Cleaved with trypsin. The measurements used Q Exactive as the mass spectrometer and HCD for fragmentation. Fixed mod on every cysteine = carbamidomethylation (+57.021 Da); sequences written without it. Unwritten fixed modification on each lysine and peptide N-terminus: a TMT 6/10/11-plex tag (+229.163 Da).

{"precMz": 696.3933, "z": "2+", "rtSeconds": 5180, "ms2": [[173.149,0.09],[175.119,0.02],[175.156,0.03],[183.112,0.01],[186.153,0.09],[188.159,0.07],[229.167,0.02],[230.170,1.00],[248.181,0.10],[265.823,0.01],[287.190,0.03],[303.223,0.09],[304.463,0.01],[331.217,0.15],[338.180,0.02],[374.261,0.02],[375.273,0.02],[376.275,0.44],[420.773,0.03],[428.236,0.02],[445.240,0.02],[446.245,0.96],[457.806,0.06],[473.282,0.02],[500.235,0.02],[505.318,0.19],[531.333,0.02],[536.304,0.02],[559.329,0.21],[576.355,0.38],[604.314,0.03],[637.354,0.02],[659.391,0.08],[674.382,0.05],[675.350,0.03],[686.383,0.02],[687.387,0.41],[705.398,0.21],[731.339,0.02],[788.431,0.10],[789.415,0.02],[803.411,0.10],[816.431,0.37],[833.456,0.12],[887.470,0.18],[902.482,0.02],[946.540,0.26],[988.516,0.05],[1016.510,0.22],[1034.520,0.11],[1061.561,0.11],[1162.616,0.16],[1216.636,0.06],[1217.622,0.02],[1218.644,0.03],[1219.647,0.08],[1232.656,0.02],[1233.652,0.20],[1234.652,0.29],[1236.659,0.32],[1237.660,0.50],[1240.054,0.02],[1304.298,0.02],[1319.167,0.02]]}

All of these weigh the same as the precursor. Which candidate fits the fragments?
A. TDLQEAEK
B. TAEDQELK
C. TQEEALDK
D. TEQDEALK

Select A (TDLQEAEK). In terms of matched b and y ions, the counts are 14 for A, 4 for B, 4 for C and 4 for D.

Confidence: 0.99
Peak assignments: 230.170 is whole tag; 303.223 is a1; 331.217 is b1; 376.275 is y1; 428.236 is b2-H2O; 446.245 is b2; 505.318 is y2; 531.333 is a3; 559.329 is b3; 576.355 is y3; 659.391 is a4; 687.387 is b4; 705.398 is y4; 788.431 is a5; 816.431 is b5; 833.456 is y5; 887.470 is b6; 946.540 is y6; 988.516 is a7; 1016.510 is b7; 1061.561 is y7